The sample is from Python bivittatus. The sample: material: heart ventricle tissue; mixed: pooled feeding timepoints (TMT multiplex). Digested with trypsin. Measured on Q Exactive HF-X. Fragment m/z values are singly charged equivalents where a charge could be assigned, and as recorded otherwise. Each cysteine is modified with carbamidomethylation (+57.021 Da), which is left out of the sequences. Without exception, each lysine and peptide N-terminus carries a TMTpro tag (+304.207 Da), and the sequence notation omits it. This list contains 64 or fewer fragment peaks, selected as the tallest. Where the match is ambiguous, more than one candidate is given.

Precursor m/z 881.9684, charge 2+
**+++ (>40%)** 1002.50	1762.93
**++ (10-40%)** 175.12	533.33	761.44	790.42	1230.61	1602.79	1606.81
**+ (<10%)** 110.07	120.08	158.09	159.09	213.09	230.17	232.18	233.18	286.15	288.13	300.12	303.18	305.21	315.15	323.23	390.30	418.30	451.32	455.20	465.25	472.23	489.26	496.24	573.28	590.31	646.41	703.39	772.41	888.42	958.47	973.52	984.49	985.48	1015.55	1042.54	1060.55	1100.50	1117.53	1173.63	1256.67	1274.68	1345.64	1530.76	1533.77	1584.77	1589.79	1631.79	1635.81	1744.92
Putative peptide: LDIDPDSITWQR
Posterior probability: 0.99
Theoretical neutral mass: 1761.9222 Da | Share of listed intensity explained: 79% | Bonds covered: 10 of 11 | Observed mass: 1761.922 Da
Assigned peaks:
y1-17 158.09
immonium W 159.09
y1 175.12
DP internal 213.09
y2-17 286.15
TW internal 288.13
PDS internal 300.12
y2 303.18
intact tag 305.21
WQ internal 315.15
a1 390.30
b1 418.30
y3-17 472.23
y3 489.26
b2 533.33
y4-17 573.28
y4 590.31
b3 646.41
y5 703.39
b4 761.44
y6-18 772.41
y6 790.42
y7-17 888.42
b6 973.52
y8-18 984.49
y8-17 985.48
y8 1002.50
b7-18 1042.54
b7 1060.55
y9-17 1100.50
y9 1117.53
b8 1173.63
y10 1230.61
b9-18 1256.67
b9 1274.68
y11 1345.64
precursor 1762.93